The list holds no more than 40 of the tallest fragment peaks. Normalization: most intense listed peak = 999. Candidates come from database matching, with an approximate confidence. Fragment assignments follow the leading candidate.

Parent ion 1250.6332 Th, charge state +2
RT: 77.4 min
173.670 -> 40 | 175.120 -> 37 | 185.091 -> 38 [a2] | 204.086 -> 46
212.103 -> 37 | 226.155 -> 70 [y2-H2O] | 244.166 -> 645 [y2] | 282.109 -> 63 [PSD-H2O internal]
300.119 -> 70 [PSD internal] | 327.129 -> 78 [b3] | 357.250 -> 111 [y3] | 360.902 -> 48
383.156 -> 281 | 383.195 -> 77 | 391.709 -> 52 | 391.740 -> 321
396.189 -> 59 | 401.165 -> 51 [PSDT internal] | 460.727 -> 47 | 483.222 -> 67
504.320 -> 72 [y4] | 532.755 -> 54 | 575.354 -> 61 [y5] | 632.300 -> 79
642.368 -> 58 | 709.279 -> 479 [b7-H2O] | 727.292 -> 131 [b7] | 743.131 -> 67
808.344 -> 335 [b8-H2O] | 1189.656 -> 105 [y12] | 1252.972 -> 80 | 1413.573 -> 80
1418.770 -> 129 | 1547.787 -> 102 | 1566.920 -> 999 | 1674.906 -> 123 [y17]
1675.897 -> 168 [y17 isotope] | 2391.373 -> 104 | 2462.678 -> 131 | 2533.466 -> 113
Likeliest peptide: [Gln->pyro-Glu]-QTNPSDTVGSLDLGGASTQIAFIPK
Confidence: 90%
Mods: cyclisation to pyroglutamate on the N-terminus
Molecular formula: C109H174N28O39
Monoisotopic mass: 2499.2493 Da
Precursor error: +1.0 ppm
Matched intensity: 46%
Bond coverage: 8 of 24
Taxon: Schistosoma mansoni
Residues whose order the peaks leave open: Q1-N3, P4-T7, G9-L13, G14-I20, P24-K25

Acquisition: Sample from Schistosoma mansoni. Sample conditions: material: esophageal fragment; time: adult, 45 days after mouse infection. Proteolytic enzyme: trypsin.